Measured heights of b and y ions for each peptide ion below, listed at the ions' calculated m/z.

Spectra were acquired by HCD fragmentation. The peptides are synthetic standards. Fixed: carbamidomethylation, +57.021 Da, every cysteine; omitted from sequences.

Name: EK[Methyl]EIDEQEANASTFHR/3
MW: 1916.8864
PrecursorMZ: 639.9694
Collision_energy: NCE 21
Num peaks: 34
175.12 15 y1
312.18 13 y2
324.17 14 y5(2+)
359.69 13 y6(2+)
401.20 3 b3
416.71 23 y7(2+)
443.71 11 b7(2+)
452.23 33 y8(2+)
459.25 16 y3
508.23 42 b8(2+)
514.29 9 b4
516.75 9 y9(2+)
543.75 36 b9(2+)
560.29 24 y4
580.78 10 y10(2+)
600.77 40 b10(2+)
629.31 29 b5
636.29 100 b11(2+)
645.30 46 y11(2+)
647.33 92 y5
679.81 9 b12(2+)
702.81 5 y12(2+)
718.36 46 y6
758.36 10 b6
823.87 16 y14(2+)
832.41 76 y7
872.39 31 b15(2+)
886.42 21 b7
903.44 27 y8
1015.46 21 b8
1032.49 4 y9
1086.49 16 b9
1200.54 4 b10
1271.57 3 b11

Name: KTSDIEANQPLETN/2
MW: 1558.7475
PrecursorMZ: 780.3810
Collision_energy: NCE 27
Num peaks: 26
133.06 33 y1
230.15 3 b2
234.11 83 y2
317.18 2 b3
363.15 16 y3
430.21 3 b8(2+)
432.21 7 b4
476.24 3 y4
494.24 22 b9(2+)
542.77 19 b10(2+)
545.29 21 b5
573.29 100 y5
599.31 9 b11(2+)
663.83 12 b12(2+)
674.34 23 b6
701.35 9 y6
714.35 14 b13(2+)
745.37 16 b7
815.39 4 y7
859.42 17 b8
886.43 4 y8
987.47 93 b9
1015.47 3 y9
1084.53 5 b10
1197.61 26 b11
1326.65 26 b12

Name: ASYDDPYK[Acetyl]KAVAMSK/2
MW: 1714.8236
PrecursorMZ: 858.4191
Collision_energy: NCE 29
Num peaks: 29
147.11 15 y1
159.08 8 b2
234.14 47 y2
322.14 3 b3
365.19 26 y3
436.22 34 y4
437.17 9 b4
534.30 6 y9(2+)
535.29 10 y5
552.19 17 b5
582.83 100 y10(2+)
591.28 10 b10(2+)
606.33 21 y6
640.34 35 y11(2+)
697.85 13 y12(2+)
734.42 26 y7
779.38 26 y13(2+)
812.31 3 b7
822.90 16 y14(2+)
904.53 12 y8
982.42 15 b8
1067.59 11 y9
1110.51 2 b9
1164.64 63 y10
1181.55 16 b10
1279.67 12 y11
1280.62 18 b11
1351.65 8 b12
1394.70 12 y12

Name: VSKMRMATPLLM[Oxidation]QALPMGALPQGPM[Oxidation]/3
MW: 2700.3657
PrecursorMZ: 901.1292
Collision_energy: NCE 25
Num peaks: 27
166.05 5 y1
263.11 60 y2
320.13 48 y3
448.19 4 y4
453.24 2 b8(2+)
545.24 100 y5
558.31 5 b10(2+)
614.85 5 b11(2+)
658.32 5 y6
688.37 5 b12(2+)
752.40 9 b13(2+)
787.91 28 b14(2+)
804.42 3 b7
844.46 44 b15(2+)
905.47 8 b8
958.50 5 b17(2+)
987.01 3 b18(2+)
1014.47 32 y10
1022.53 19 b19(2+)
1079.07 80 b20(2+)
1115.61 3 b10
1127.56 7 y11
1128.57 3 y21(2+)
1191.63 26 b22(2+)
1220.14 27 b23(2+)
1228.69 4 b11
1687.91 5 b15

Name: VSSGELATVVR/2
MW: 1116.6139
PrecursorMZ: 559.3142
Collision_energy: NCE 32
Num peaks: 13
175.12 25 y1
187.11 23 b2
274.19 7 y2
373.26 8 y3
460.20 4 b5
466.26 3 y9(2+)
474.30 31 y4
545.34 63 y5
658.42 74 y6
787.47 17 y7
844.49 45 y8
931.52 100 y9
1018.55 58 y10

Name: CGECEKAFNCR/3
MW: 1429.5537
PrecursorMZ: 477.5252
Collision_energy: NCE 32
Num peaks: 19
175.12 12 y1
218.06 15 b2
298.63 4 y4(2+)
335.15 15 y2
347.10 25 b3
398.20 21 y6(2+)
449.19 57 y3
462.72 10 y7(2+)
507.13 6 b4
542.74 56 y8(2+)
596.26 83 y4
607.26 23 y9(2+)
635.77 78 y10(2+)
636.18 4 b5
667.30 100 y5
795.39 24 y6
835.31 2 b7
924.44 10 y7
1084.47 3 y8

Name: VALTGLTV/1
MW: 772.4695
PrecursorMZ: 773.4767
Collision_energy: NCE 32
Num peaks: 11
171.11 50 b2
219.13 69 y2
284.20 45 b3
332.22 6 y3
385.24 55 b4
389.24 3 y4
442.27 100 b5
490.29 23 y5
555.35 39 b6
603.37 13 y6
656.40 23 b7

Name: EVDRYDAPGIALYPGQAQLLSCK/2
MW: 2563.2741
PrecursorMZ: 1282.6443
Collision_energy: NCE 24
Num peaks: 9
394.18 25 y3
778.34 100 b6
849.37 50 b7
1101.57 100 y10
1111.08 50 y20(2+)
1264.64 25 y11
1300.65 25 b12
1463.72 75 b13
1786.95 50 y17